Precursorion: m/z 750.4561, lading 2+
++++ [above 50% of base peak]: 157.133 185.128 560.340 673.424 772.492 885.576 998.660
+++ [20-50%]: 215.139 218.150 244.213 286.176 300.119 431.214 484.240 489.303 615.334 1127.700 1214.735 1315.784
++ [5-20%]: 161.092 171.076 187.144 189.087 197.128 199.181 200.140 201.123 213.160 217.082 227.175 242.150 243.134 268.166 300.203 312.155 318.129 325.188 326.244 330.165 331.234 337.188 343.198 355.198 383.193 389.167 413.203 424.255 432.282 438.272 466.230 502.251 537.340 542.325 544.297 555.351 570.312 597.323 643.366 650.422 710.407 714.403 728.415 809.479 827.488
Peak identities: y2 +AK at 218.150; y3 +I at 331.234; y4 +T at 432.282; y5 +G at 489.303; y6 +A at 560.340; y7 +L at 673.424; y8 +V at 772.492; y9 +I at 885.576; y10 +L at 998.660; y11 +E at 1127.700; y12 +S at 1214.735; y13 +T at 1315.784; b2 +AL at 185.128; b3 +T at 286.176; b5 +SE at 502.251; b6 +L at 615.334; b7 +I at 728.415; b8 +V at 827.488; y2-18 at 200.140; y2-17 at 201.123; y6-18 at 542.325; y11-18^2 at 555.351; b3-18 at 268.166; b4-18 at 355.198; b5-18 at 484.240; b6-18 at 597.323; b7-18 at 710.407; b8-18 at 809.479; a2 at 157.133; int TS-28 at 161.092; int TS-18 at 171.076; int LT-28 at 187.144; int TS at 189.087; int LT-18 at 197.128; int LI-28 at 199.181; int IV at 213.160; int LT at 215.139; int SE at 217.082; int LI at 227.175; int LAG at 242.150; int EL at 243.134; int TSE-18 at 300.119; int SEL-18 at 312.155; int TSE at 318.129; int LIV at 326.244; int SEL at 330.165; int LAGT at 343.198; int LTSE at 431.214
Candidate sequences:
#1 ALTSELIVLAGTIAK, near certain
Mods: none
Explained intensity: 88%
Neutral mass: 1498.898 Da

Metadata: Taxon: Entamoeba histolytica HM-1:IMSS. Conditions of this sample: strain: HM-1:IMSS; material: trophozoites; genotype: empty vector (pEhEx-HA mock); treatment: DSP crosslinking; medium: BIS medium; extract: anti-HA co-immunoprecipitation eluate. The protease used was trypsin. Data were collected on Orbitrap Fusion Lumos.